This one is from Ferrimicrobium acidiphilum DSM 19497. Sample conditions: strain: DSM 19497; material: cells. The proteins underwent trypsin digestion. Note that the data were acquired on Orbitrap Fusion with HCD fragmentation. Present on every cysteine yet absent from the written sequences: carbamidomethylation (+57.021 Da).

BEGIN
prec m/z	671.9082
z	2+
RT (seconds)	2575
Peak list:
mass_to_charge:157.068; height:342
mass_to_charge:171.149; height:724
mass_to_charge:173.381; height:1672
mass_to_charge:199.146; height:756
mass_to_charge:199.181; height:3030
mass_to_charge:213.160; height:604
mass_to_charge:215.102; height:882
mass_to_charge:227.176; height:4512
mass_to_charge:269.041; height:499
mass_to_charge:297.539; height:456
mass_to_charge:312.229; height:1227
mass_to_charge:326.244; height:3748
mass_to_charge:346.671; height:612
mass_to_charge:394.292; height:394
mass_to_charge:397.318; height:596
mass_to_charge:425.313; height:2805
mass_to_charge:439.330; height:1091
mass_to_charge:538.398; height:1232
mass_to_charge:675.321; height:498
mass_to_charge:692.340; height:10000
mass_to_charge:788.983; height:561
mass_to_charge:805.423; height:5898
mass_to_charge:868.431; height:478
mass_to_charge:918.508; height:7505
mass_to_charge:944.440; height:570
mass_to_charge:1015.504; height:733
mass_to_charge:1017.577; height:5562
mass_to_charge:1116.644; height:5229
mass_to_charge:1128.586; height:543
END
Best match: LIVVIIPSFGER
Chance of being right: 90%
Modified residues: none; Molecular formula: C64H107N15O16; Calculated mass: 1341.8020 Da; Mass error: -0.1 ppm; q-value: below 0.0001; Protein: Cysteine synthase (cysK1, A0A0D8FRU4); Protein positions: 287-298; Protein's organism: Ferrimicrobium acidiphilum; Order not fixed by the main ion series: P7-R12
Peaks accounted for: 692.340 [y6] | 918.508 [y8] | 805.423 [y7] | 1017.577 [y9] | 1116.644 [y10] | 227.176 [b2] | 326.244 [b3] | 199.181 [a2] | 425.313 [b4] | 538.398 [b5] | 312.229 [int IVV] | 199.146 [int VV] | 171.149 [int VV-CO] | 346.671 [y6^2] | 213.160 [int IV] | 397.318 [a4]